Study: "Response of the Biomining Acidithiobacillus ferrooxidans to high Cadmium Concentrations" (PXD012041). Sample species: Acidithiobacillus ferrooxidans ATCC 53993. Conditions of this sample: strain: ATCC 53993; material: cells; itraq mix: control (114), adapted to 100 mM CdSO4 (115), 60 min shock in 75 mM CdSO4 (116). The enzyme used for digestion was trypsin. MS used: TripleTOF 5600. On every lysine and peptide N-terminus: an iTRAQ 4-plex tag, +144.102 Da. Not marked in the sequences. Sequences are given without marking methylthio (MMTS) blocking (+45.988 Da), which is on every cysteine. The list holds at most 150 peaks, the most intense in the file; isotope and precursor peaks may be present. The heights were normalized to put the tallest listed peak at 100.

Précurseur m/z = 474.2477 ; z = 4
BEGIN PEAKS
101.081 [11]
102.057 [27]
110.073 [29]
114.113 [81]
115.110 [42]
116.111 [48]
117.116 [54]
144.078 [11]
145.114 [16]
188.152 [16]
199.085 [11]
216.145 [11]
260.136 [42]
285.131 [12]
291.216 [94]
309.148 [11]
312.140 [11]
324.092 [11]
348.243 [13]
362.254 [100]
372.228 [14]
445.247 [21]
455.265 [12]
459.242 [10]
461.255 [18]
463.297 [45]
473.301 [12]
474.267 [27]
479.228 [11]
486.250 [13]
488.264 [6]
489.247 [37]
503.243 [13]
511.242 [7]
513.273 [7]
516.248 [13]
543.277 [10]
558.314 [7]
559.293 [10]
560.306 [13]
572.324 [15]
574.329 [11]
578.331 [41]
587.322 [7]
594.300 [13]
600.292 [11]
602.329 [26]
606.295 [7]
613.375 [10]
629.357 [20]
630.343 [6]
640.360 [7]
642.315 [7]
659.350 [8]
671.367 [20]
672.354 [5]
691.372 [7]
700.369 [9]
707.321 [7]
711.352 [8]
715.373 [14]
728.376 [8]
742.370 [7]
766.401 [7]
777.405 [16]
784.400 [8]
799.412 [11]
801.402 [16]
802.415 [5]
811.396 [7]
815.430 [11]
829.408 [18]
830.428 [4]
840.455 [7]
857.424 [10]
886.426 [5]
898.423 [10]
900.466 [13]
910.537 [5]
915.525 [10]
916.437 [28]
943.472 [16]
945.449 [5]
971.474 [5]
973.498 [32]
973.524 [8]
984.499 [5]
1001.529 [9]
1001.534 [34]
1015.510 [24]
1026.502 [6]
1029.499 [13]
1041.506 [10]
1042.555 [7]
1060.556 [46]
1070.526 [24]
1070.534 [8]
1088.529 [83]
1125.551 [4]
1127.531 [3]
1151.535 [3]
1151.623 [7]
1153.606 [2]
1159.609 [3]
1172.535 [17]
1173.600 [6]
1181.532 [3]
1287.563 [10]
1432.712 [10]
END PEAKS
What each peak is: 291.22 -> y1; 362.25 -> y2; 463.30 -> y3; 578.33 -> y4; 260.14 -> b1; 489.25 -> b3; 602.33 -> b4; 659.35 -> b5; 1001.53 -> b8; 1088.53 -> b9; 594.30 -> b10^2; 560.31 -> y4-H2O; 503.24 -> y8-NH3^2; 642.32 -> b5-NH3; 984.50 -> b8-NH3; 1070.53 -> b9-H2O; 461.26 -> a3; 973.52 -> a8; 1060.56 -> a9; 102.06 -> imm E; 114.11 -> reporter; 115.11 -> reporter; 116.11 -> reporter; 117.12 -> reporter
Call: DTQLGRGESVEDTAK (0.99)
PTMs: only the fixed ones
Chemical formula: C72[13C]6H132N22[15N]2O30
Cleavages seen: 11 of 14
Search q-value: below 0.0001
Protein's organism: Acidithiobacillus ferrooxidans
Observed mass: 1892.962 Da
Order not fixed by the main ion series: T2-Q3, R6-E8